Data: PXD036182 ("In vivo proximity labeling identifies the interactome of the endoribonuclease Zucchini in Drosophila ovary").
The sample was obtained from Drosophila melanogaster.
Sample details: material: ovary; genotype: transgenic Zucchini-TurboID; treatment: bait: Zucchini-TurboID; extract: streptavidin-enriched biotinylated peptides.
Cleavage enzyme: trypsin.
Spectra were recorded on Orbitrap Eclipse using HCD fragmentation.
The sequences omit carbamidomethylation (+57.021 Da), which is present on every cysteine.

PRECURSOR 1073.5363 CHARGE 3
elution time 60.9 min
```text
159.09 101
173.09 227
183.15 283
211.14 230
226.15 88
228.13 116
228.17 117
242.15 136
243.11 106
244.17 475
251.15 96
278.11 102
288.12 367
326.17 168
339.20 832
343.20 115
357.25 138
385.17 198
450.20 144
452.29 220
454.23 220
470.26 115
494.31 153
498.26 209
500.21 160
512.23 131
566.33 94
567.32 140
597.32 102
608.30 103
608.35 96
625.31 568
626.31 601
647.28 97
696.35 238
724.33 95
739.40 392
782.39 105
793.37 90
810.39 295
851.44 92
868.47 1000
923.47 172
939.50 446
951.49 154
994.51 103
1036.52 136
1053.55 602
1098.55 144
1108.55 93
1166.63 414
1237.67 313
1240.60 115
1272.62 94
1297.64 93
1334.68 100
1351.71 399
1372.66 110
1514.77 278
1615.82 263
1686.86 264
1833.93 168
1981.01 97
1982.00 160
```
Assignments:
244.17: y2 +PK
357.25: y3 +L
494.31: y4 +H
608.35: y5 +N
868.47: y7 +PY
939.50: y8 +A
470.26: y8 2+
1053.55: y9 +N
1166.63: y10 +L
1237.67: y11 +A
1351.71: y12 +N
1514.77: y13 +Y
1615.82: y14 +T
1686.86: y15 +A
1833.93: y16 +F
1981.01: y17 +F
1240.60: y21 2+
173.09: b2 +TA
288.12: b3 +D
385.17: b4 +P
498.26: b5 +L
626.31: b6 +Q
739.40: b7 +I
226.15: y2-H2O
851.44: y7-NH3
1036.52: y9-NH3
1334.68: y12-NH3
608.30: b6-H2O
183.15: int PL-CO
211.14: int PL
228.13: int IN
242.15: int LQ
243.11: int NQ
251.15: int HL
278.11: int YN
326.17: int DPL
339.20: int PLQ
450.20: int ATYN
452.29: int PLQI
454.23: int DPLQ
500.21: int NQQE
512.23: int PYNH
566.33: int PLQIN
625.31: int PYNHL
1982.00: y17 isotope
Proposed peptide: TADPLQINQQEFFATYNALNAPYNHLPK [99%]
Chemical formula: C147H216N38O44
Intensity explained: 83%
Bond coverage: 21 of 27
Species: Drosophila melanogaster
Residues the ladder does not order: T1-A2, N8-E11, P22-Y23, P27-K28